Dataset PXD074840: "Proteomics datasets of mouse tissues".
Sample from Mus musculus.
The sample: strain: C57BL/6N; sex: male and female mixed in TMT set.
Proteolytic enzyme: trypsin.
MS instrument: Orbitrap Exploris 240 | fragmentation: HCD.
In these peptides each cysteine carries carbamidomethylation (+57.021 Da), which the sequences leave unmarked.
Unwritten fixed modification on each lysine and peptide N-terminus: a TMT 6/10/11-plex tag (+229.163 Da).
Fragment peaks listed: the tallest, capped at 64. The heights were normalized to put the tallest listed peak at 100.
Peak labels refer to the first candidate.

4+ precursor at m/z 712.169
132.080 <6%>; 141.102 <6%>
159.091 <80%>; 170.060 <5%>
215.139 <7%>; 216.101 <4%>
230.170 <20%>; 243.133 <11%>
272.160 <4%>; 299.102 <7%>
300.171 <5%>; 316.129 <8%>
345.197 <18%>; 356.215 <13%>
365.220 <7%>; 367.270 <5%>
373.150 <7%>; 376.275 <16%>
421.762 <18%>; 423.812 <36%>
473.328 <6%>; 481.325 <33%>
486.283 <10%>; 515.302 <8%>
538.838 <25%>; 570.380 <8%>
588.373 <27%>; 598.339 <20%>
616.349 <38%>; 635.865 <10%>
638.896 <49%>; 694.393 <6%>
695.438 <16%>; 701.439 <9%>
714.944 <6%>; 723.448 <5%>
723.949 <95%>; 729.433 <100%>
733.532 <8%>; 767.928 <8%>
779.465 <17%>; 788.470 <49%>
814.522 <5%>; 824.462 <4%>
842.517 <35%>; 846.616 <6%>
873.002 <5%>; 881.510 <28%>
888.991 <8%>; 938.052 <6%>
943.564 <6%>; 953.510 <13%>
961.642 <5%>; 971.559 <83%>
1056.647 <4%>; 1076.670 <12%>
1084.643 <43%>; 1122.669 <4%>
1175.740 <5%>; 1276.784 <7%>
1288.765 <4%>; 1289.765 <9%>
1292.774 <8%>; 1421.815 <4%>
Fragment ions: 159.091 [immonium W] | 215.139 [int LT] | 230.170 [whole tag] | 243.133 [int IE] | 272.160 [int GLT] | 300.171 [int LW] | 316.129 [int WE] | 345.197 [b1] | 356.215 [int LIE] | 367.270 [y2^2] | 373.150 [int WEG] | 376.275 [y1] | 423.812 [y3^2] | 481.325 [y4^2] | 515.302 [b3] | 538.838 [y5^2] | 588.373 [y6^2] | 598.339 [b4-H2O] | 616.349 [b4] | 638.896 [y7^2] | 695.438 [y8^2] | 701.439 [a5] | 714.944 [y9-H2O^2] | 723.949 [y9^2] | 729.433 [b5] | 733.532 [y2] | 779.465 [y10-H2O^2] | 788.470 [y10^2] | 814.522 [a6] | 842.517 [b6] | 846.616 [y3] | 873.002 [y11-NH3^2] | 881.510 [y11^2] | 938.052 [y12^2] | 943.564 [a7] | 961.642 [y4] | 971.559 [b7] | 1056.647 [a8] | 1076.670 [y5] | 1084.643 [b8] | 1175.740 [y6] | 1276.784 [y7]
Candidates:
#1 N(deam)GLTLIELWEGLTVDDIKK (almost certain)
Modified residues: deamidation on N1
Elemental formula: C122[13C]12H220N25[15N]3O38
Protein match: Succinyl-CoA:3-ketoacid coenzyme A transferase 1, mitochondrial (Oxct1, Q9D0K2)
Organism: Mus musculus